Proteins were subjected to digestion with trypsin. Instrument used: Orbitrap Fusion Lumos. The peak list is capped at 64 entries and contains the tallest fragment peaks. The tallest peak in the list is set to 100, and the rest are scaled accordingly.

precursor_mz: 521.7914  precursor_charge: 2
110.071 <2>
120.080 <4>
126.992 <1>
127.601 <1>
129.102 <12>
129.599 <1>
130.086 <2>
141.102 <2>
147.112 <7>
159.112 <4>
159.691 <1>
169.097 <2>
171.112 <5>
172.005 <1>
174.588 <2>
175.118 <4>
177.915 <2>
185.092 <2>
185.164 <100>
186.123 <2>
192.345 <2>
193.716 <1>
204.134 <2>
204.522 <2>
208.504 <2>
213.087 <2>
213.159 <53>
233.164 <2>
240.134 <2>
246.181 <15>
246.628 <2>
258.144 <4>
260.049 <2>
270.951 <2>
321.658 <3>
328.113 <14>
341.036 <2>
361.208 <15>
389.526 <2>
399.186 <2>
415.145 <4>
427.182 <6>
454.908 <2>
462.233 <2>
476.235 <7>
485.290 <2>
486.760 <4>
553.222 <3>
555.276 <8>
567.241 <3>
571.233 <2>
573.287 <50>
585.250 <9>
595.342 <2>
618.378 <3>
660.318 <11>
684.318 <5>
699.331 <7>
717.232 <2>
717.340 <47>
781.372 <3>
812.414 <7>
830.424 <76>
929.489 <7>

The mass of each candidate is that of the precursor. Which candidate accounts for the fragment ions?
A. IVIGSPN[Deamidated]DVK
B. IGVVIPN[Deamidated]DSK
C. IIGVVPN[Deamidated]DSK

A (IVIGSPN[Deamidated]DVK). Totals of matched b and y ions: 10 for A, 3 for B and 3 for C.

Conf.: confident, 99%
Fragment annotation: 147.112: y(1) | 246.181: y(2) | 361.208: y(3) | 476.235: y(4) | 573.287: y(5) | 660.318: y(6) | 717.340: y(7) | 830.424: y(8) | 929.489: y(9) | 213.159: b(2) | 129.102: y(1)-H2O | 130.086: y(1)-NH3 | 555.276: y(5)-H2O | 321.658: y(6)-H2O++ | 699.331: y(7)-H2O | 812.414: y(8)-H2O | 185.164: a(2) | 171.112: IG internal | 185.092: SP internal | 213.087: PN[Deamidated] internal | 240.134: IGS-H2O internal | 258.144: IGS internal | 328.113: PN[Deamidated]D internal | 415.145: SPN[Deamidated]D internal | 427.182: PN[Deamidated]DV internal